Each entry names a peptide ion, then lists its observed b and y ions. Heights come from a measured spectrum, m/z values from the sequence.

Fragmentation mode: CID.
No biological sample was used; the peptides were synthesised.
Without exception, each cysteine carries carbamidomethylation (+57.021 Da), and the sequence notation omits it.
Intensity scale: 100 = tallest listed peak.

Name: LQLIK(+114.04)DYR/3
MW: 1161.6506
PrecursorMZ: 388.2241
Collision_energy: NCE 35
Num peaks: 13
175.119 2 y(1)
227.108 3 y(3)^2
242.150 34 b(2)
338.182 42 y(2)
348.177 85 y(4)^2
355.234 28 b(3)
404.719 31 y(5)^2
413.245 15 b(6)^2
453.209 24 y(3)
461.261 100 y(6)^2
468.318 20 b(4)
525.291 51 y(7)^2
695.347 8 y(4)

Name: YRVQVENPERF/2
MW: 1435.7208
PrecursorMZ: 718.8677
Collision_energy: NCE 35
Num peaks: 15
320.172 19 b(2)
322.187 33 y(2)
419.240 5 b(3)
547.299 14 b(4)
548.283 43 y(4)
636.328 52 b(10)^2
637.336 38 y(10)^2
662.326 95 y(5)
775.410 100 b(6)
791.368 29 y(6)
889.453 81 b(7)
890.437 57 y(7)
1018.495 24 y(8)
1115.548 62 b(9)
1117.564 52 y(9)

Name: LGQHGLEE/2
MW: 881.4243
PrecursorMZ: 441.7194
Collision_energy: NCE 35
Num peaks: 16
148.060 33 y(1)
171.113 5 b(2)
277.103 10 y(2)
292.637 2 y(5)^2
299.171 3 b(3)
303.672 3 b(6)^2
368.193 41 b(7)^2
385.177 9 y(7)^2
390.187 2 y(3)
436.230 5 b(4)
493.252 5 b(5)
584.267 6 y(5)
606.336 52 b(6)
712.326 3 y(6)
735.378 100 b(7)
769.348 11 y(7)

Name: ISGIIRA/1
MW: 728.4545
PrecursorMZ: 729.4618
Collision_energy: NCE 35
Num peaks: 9
246.156 5 y(2)
258.145 20 b(3)
359.240 4 y(3)
371.229 37 b(4)
472.324 3 y(4)
484.313 15 b(5)
529.346 10 y(5)
616.378 3 y(6)
640.414 100 b(6)

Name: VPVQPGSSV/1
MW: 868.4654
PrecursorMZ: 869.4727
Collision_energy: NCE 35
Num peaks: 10
296.197 1 b(3)
424.255 38 b(4)
446.225 100 y(5)
521.308 4 b(5)
574.283 13 y(6)
578.330 4 b(6)
665.362 9 b(7)
673.352 1 y(7)
752.394 10 b(8)
770.404 12 y(8)

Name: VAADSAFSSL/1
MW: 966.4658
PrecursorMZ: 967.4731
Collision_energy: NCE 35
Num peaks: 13
306.166 4 y(3)
357.177 11 b(4)
444.209 8 b(5)
453.234 4 y(4)
515.246 32 b(6)
524.271 3 y(5)
611.304 20 y(6)
662.314 100 b(7)
726.330 9 y(7)
749.346 61 b(8)
797.368 29 y(8)
836.378 75 b(9)
868.405 89 y(9)

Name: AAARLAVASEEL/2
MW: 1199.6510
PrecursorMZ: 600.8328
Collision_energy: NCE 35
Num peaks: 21
261.145 8 y(2)
370.220 3 b(4)
390.187 7 y(3)
406.243 1 b(9)^2
470.764 12 b(10)^2
477.219 27 y(4)
483.304 5 b(5)
529.796 8 y(10)^2
535.285 100 b(11)^2
548.256 50 y(5)
554.341 31 b(6)
647.325 17 y(6)
653.409 81 b(7)
718.362 3 y(7)
724.446 60 b(8)
811.478 26 b(9)
831.446 2 y(8)
940.521 32 b(10)
987.547 1 y(9)
1058.584 2 y(10)
1069.564 9 b(11)

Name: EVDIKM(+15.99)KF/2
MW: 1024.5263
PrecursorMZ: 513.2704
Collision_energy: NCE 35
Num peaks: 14
166.086 25 y(1)
229.118 17 b(2)
294.181 17 y(2)
341.701 83 y(5)^2
344.145 25 b(3)
399.215 100 y(6)^2
430.731 58 b(7)^2
441.217 33 y(3)
448.749 75 y(7)^2
457.229 17 b(4)
569.312 67 y(4)
682.396 50 y(5)
797.423 92 y(6)
860.455 25 b(7)

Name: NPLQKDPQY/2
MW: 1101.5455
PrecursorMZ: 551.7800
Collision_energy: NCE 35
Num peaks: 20
182.081 11 y(1)
212.103 18 b(2)
291.174 1 b(5)^2
310.140 3 y(2)
325.187 41 b(3)
389.690 10 y(6)^2
397.214 7 b(7)^2
407.193 39 y(3)
446.232 48 y(7)^2
453.246 36 b(4)
461.243 100 b(8)^2
494.759 74 y(8)^2
522.219 16 y(4)
581.341 7 b(5)
650.314 68 y(5)
696.367 35 b(6)
778.373 84 y(6)
793.420 9 b(7)
891.457 19 y(7)
921.479 18 b(8)

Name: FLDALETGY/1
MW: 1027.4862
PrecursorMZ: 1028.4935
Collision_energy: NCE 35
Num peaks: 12
340.150 4 y(3)
376.187 11 b(3)
447.224 20 b(4)
469.193 8 y(4)
560.308 38 b(5)
582.277 12 y(5)
653.314 8 y(6)
689.350 78 b(6)
768.341 6 y(7)
790.398 87 b(7)
847.420 100 b(8)
881.425 2 y(8)